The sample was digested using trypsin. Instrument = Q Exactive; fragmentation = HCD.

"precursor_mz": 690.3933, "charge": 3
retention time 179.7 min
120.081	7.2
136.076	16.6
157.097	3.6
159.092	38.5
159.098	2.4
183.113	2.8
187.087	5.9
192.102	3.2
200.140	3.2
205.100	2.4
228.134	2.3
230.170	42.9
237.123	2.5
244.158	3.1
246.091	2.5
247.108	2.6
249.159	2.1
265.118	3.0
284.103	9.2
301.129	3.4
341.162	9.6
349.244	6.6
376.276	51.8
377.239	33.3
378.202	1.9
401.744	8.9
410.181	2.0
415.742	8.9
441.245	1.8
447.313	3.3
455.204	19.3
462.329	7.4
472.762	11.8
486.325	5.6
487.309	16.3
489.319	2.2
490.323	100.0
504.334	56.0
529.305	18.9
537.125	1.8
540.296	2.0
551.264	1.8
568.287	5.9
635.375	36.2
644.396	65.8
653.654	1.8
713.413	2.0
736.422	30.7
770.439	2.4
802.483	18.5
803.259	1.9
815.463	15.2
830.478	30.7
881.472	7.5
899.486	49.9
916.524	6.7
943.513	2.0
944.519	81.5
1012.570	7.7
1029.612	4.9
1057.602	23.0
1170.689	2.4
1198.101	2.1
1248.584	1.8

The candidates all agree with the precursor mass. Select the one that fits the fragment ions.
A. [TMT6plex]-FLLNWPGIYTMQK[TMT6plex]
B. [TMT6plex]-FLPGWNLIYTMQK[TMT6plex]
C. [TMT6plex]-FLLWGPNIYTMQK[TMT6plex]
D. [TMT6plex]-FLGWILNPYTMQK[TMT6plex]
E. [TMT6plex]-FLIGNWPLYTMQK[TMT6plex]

[TMT6plex]-FLPGWNLIYTMQK[TMT6plex], choice B. b and y ions matched: 10 for A, 13 for B, 10 for C, 8 for D and 10 for E.

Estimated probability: 99%
Peaks accounted for:
immonium F 120.08
immonium Y 136.08
immonium W 159.09
int. NL-CO 200.14
int. NL 228.13
whole tag 230.17
int. YT-CO 237.12
y2-NH3^2+ 244.16
int. YT-H2O 247.11
int. YT 265.12
int. WN 301.13
int. PGW 341.16
a1 349.24
y1 376.28
b1 377.24
int. IYT 378.20
y5-H2O^2+ 441.25
int. PGWN 455.20
a2 462.33
y2-H2O 486.33
y2-NH3 487.31
b2 490.32
y2 504.33
int. PGWNL 568.29
y3 635.38
b4 644.40
y4 736.42
a5 802.48
b5 830.48
y5-H2O 881.47
y5 899.49
a6 916.52
b6 944.52
y6 1012.57
a7 1029.61
b7 1057.60
b8 1170.69